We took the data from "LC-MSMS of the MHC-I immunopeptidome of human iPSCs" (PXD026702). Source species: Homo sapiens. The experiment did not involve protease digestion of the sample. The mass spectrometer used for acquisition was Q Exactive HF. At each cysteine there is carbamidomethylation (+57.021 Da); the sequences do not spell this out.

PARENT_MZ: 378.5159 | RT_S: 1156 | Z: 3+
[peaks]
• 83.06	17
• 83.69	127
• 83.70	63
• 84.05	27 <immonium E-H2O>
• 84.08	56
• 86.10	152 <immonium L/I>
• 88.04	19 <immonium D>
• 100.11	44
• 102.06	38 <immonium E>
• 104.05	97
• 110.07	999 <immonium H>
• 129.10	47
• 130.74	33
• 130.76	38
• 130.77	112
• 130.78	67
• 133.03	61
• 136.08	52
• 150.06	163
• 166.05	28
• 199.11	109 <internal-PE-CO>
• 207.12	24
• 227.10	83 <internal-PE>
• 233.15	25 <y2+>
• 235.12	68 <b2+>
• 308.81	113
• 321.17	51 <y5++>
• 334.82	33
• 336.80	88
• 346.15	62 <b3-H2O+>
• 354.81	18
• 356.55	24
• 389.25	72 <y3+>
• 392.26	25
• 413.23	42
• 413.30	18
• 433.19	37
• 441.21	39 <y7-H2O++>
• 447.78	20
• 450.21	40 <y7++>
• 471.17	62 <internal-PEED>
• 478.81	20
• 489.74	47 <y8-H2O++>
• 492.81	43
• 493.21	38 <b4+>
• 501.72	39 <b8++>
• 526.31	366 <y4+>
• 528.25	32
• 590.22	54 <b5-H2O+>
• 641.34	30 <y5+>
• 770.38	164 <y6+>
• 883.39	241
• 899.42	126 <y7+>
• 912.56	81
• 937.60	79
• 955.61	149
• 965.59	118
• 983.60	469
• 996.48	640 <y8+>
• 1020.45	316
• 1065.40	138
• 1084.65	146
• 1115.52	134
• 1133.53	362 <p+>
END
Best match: HPEEDHRTI, probability 0.99
Mods: none
Theoretical neutral mass: 1132.5261 Da
Explained intensity: 52%
Observed mass: 1132.526 Da
Residues the ladder does not order: none